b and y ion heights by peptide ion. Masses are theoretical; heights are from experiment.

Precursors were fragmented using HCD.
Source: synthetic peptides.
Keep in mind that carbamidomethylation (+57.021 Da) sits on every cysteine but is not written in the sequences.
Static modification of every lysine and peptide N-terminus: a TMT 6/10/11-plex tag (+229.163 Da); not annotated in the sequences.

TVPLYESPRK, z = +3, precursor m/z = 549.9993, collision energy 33
315.218 8 y3(2+)
331.218 14 b1
358.734 100 y4(2+)
376.276 9 y1
423.256 2 y5(2+)
430.286 28 b2
504.787 2 y6(2+)
561.329 1 y7(2+)
609.856 34 y8(2+)
636.861 2 b9(2+)
640.423 19 b4
659.390 11 y9(2+)
803.486 5 b5
932.529 10 b6
1019.561 2 b7
1218.704 1 y8

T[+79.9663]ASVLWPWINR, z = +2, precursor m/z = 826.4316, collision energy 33
175.119 37 y1
289.162 14 y2
402.246 13 y3
411.184 57 b1
482.221 13 b2
569.253 9 b3
685.378 100 y5
781.406 42 b5
871.457 44 y6
967.485 26 b6
984.541 28 y7
1083.610 10 y8
1170.642 17 y9
1241.679 32 y10
1363.701 2 b9

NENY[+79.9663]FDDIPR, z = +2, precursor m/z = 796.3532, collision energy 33
175.119 26 y1
272.172 59 y2
344.213 24 b1
385.256 100 y3
473.256 13 b2
500.283 51 y4
587.299 8 b3
615.310 2 y5
762.378 2 y6
830.328 7 b4
977.397 2 b5
1092.424 21 b6
1119.451 5 y8
1207.451 48 b7
1320.535 9 b8
1417.587 3 b9

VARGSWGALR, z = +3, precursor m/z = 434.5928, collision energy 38
175.119 100 y1
278.692 19 b3(2+)
288.203 8 y2
307.203 9 b4(2+)
329.239 22 b1
350.719 4 b5(2+)
359.240 12 y3
400.276 18 b2
416.262 99 y4
443.758 4 b6(2+)
451.751 5 y8(2+)
472.269 57 b7(2+)
487.270 14 y9(2+)
507.788 72 b8(2+)
564.330 24 b9(2+)
602.341 30 y5
689.373 9 y6
746.394 30 y7
943.531 9 b7
973.533 2 y9
1014.568 5 b8

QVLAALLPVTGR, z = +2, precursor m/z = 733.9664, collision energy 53
175.119 29 y1
232.140 10 y2
333.188 7 y3
358.229 100 b1
432.257 2 y4
457.297 44 b2
529.309 12 y5
570.381 32 b3
641.418 38 b4
712.456 23 b5
825.540 4 b6
826.515 1 y8
897.552 1 y9

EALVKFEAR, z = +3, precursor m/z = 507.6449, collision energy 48
175.119 77 y1
246.156 100 y2
359.213 47 b1
375.199 7 y3
430.250 69 b2
440.266 2 y5(2+)
489.800 3 y6(2+)
500.334 36 b5(2+)
522.267 10 y4
543.334 69 b3
546.342 3 y7(2+)
573.868 5 b6(2+)
581.861 6 y8(2+)
638.389 5 b7(2+)
642.402 29 b4
879.525 2 y5
978.593 1 y6

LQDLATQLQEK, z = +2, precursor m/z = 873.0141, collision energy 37
343.254 36 b1
376.276 40 y1
471.313 22 b2
505.318 26 y2
586.340 100 b3
633.377 27 y3
699.424 32 b4
746.461 25 y4
770.461 34 b5
871.509 17 b6
874.520 14 y5
975.567 23 y6
999.567 25 b7
1046.604 20 y7
1112.651 15 b8
1159.688 22 y8
1240.710 10 b9
1274.715 11 y9
1369.752 8 b10
1402.774 11 y10

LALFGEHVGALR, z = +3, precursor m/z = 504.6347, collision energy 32
175.119 15 y1
288.203 2 y2
326.698 48 y6(2+)
343.254 6 b1
359.240 4 y3
391.219 3 y7(2+)
414.291 18 b2
416.262 100 y4
419.730 9 y8(2+)
493.264 7 y9(2+)
499.287 80 b7(2+)
515.330 81 y5
527.375 41 b3
548.821 13 b8(2+)
549.806 3 y10(2+)
577.332 9 b9(2+)
585.325 3 y11(2+)
612.851 10 b10(2+)
652.389 24 y6
669.393 2 b11(2+)
674.444 15 b4
731.465 26 b5
781.432 4 y7
838.453 15 y8
860.508 80 b6
985.521 5 y9
997.567 2 b7
1098.605 1 y10

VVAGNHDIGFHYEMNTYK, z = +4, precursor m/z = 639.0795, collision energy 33
270.173 3 y2(2+)
329.239 7 b1
376.276 89 y1
404.237 22 b6(2+)
428.307 9 b2
459.581 53 b11(3+)
461.751 92 b7(2+)
499.344 10 b3
513.935 22 b12(3+)
518.293 19 b8(2+)
539.339 73 y2
546.804 60 b9(2+)
556.366 14 b4
556.949 100 b13(3+)
600.629 17 b14(3+)
620.338 59 b10(2+)
640.387 57 y3
666.651 5 y14(3+)
670.409 46 b5
688.867 51 b11(2+)
754.430 59 y4
759.866 7 y10(2+)
770.399 9 b12(2+)
816.408 8 y11(2+)
834.920 23 b13(2+)
873.922 6 y12(2+)
885.470 38 y5
900.440 5 b14(2+)
922.494 9 b7
1014.513 18 y6
1177.576 7 y7
1239.668 8 b10

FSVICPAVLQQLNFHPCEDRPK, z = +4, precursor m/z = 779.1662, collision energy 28
315.218 11 y3(2+)
372.732 13 y4(2+)
376.276 1 y1
377.239 3 b1
423.219 3 y8(3+)
464.271 2 b2
472.241 1 y9(3+)
473.328 5 y2
510.256 8 y10(3+)
517.269 2 y6(2+)
547.951 9 y11(3+)
563.339 20 b3
565.795 57 y7(2+)
590.637 12 y12(3+)
629.430 8 y3
633.323 14 y13(3+)
634.324 45 y8(2+)
671.018 38 y14(3+)
676.423 58 b4
704.040 10 y15(3+)
707.859 34 y9(2+)
744.457 3 y4
760.070 26 y17(3+)
764.880 100 y10(2+)
813.414 9 y18(3+)
821.422 83 y11(2+)
836.454 79 b5
885.451 61 y12(2+)
949.481 55 y13(2+)
992.537 7 b15(2+)
1004.544 36 b7
1006.023 57 y14(2+)
1055.557 15 y15(2+)
1091.075 3 y16(2+)
1103.612 36 b8
1130.583 13 y7
1139.602 12 y17(2+)
1185.600 2 b18(2+)
1216.696 14 b9
1219.617 2 y18(2+)
1243.114 2 b19(2+)
1267.641 2 y8
1344.755 5 b10
1472.813 2 b11

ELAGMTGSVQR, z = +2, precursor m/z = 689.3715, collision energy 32
175.119 75 y1
303.178 8 y2
359.213 100 b1
402.246 3 y3
472.297 53 b2
543.334 42 b3
546.299 11 y5
600.355 23 b4
647.347 14 y6
731.396 31 b5
778.388 6 y7
832.444 14 b6
835.409 39 y8
889.465 10 b7
906.446 40 y9
976.497 27 b8
1019.530 47 y10
1075.566 12 b9
1203.624 14 b10

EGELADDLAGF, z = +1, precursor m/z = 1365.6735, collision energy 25
359.213 12 b1
416.234 3 b2
545.277 22 b3
658.361 27 b4
729.398 28 b5
821.404 1 y8
844.425 64 b6
959.452 100 b7
1007.468 4 y10
1072.536 55 b8
1143.573 75 b9
1200.595 25 b10

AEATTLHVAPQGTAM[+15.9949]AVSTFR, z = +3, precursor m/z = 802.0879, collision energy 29
175.119 6 y1
301.207 3 b1
322.187 2 y2
423.235 2 y3
430.250 4 b2
477.266 100 b7(2+)
501.287 3 b3
510.267 6 y4
526.801 32 b8(2+)
562.319 28 b9(2+)
602.335 6 b4
641.316 9 y12(2+)
674.875 2 b11(2+)
676.835 1 y13(2+)
680.373 6 y6
703.382 37 b5
794.899 2 y15(2+)
816.466 91 b6
827.408 2 y7
898.445 4 y8
953.525 16 b7
999.493 2 y9
1052.594 8 b8
1056.514 9 y10
1123.631 10 b9
1184.573 3 y11
1281.626 29 y12
1352.663 12 y13
1451.731 4 y14